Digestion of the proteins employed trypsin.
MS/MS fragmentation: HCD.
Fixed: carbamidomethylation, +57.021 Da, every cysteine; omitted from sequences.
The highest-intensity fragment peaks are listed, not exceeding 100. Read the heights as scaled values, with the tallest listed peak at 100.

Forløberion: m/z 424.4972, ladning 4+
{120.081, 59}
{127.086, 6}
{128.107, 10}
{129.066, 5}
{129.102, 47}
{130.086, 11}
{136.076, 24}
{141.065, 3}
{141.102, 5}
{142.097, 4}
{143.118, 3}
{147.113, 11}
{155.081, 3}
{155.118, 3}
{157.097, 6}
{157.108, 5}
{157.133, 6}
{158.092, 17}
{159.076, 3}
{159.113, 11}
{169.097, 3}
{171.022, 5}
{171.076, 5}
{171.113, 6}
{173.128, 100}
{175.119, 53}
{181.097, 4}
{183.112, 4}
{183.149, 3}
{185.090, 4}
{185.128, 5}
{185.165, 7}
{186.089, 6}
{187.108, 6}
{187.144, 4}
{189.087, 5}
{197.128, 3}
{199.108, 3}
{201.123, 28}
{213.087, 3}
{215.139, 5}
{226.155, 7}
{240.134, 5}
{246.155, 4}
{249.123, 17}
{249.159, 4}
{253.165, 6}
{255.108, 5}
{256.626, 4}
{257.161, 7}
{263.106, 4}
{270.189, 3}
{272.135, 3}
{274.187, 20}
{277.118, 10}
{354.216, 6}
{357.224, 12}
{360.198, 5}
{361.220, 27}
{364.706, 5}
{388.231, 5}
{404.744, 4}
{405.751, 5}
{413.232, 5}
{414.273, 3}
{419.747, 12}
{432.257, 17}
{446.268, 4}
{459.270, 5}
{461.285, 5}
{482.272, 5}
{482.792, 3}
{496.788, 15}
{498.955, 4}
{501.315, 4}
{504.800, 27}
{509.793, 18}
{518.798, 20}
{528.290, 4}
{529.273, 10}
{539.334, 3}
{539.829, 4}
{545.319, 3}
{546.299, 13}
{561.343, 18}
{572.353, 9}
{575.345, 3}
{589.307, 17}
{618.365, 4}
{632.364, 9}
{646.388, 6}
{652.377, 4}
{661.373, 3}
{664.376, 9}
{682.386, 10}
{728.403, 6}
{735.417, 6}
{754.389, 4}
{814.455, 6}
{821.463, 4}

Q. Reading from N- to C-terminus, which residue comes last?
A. Arginine (R).

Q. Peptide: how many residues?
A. 15 residues long.

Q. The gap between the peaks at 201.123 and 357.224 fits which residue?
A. Difference 156.101, in line with arginine (R) (residue mass 156.101).

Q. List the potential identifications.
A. SIRPLDRPTINASVR (very strong)

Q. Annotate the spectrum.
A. 175.119 (y1), 274.187 (y2), 361.220 (y3), 432.257 (y4), 546.299 (y5), 498.955 (y13+++), 201.123 (b2), 357.224 (b3), 682.386 (b6), 419.747 (b7++), 518.798 (b9++), 575.345 (b10++), 632.364 (b11++), 157.108 (y1-H2O), 158.092 (y1-NH3), 257.161 (y2-NH3), 528.290 (y5-H2O), 529.273 (y5-NH3), 183.112 (b2-H2O), 664.376 (b6-H2O), 821.463 (b7-NH3), 459.270 (b8-H2O++), 509.793 (b9-H2O++), 173.128 (a2), 141.065 (int. AS-H2O), 159.076 (int. AS), 159.113 (int. SV-CO), 169.097 (int. SV-H2O), 171.113 (int. PT-CO), 181.097 (int. PT-H2O), 186.089 (int. NA), 187.108 (int. SV), 187.144 (int. TI-CO), 197.128 (int. TI-H2O), 199.108 (int. PT), 215.139 (int. TI), 272.135 (int. DR), 482.272 (int. RPLD)

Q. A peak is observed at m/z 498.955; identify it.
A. That's y13+++ at m/z 498.955, in other words the last 13 residues (RPLDRPTINASVR), charge 3+.

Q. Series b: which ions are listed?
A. b2, b3, b6, b7, b9, b10 and b11.

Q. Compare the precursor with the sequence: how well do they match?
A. m/z (calc) = 424.4970; error = +0.6 ppm.

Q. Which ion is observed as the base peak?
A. The ion a2 accounts for m/z 173.128: the first 2 residues (SI), charge 1+, minus CO.